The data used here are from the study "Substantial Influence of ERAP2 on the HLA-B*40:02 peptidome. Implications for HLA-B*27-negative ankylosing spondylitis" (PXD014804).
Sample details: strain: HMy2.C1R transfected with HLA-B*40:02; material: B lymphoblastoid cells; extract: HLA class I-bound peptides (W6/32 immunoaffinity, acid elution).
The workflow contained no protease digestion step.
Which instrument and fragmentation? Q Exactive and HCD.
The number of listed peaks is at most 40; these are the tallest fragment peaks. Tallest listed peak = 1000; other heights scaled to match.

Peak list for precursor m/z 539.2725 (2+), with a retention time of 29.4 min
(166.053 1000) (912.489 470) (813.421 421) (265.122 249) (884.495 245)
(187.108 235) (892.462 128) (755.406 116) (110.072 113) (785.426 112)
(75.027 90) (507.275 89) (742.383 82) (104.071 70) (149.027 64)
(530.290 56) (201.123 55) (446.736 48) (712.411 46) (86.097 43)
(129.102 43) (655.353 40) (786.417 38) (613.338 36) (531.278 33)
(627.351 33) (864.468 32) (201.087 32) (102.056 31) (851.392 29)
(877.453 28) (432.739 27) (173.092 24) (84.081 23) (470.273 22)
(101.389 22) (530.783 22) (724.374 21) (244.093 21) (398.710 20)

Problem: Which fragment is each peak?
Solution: y1 166.053 | y2 265.122 | y8 877.453 | b2 201.087 | b4 470.273 | b6 655.353 | b7 742.383 | b8 813.421 | b9 912.489 | y2-CH4SO 201.123 | b7-H2O 724.374 | a2 173.092 | a8 785.426 | a9 884.495 | precursor-CH4SO++ 507.275 | Imm-L/I 86.097 | Imm-E 102.056

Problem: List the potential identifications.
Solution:
  AELRNASAVM(ox), probability 0.99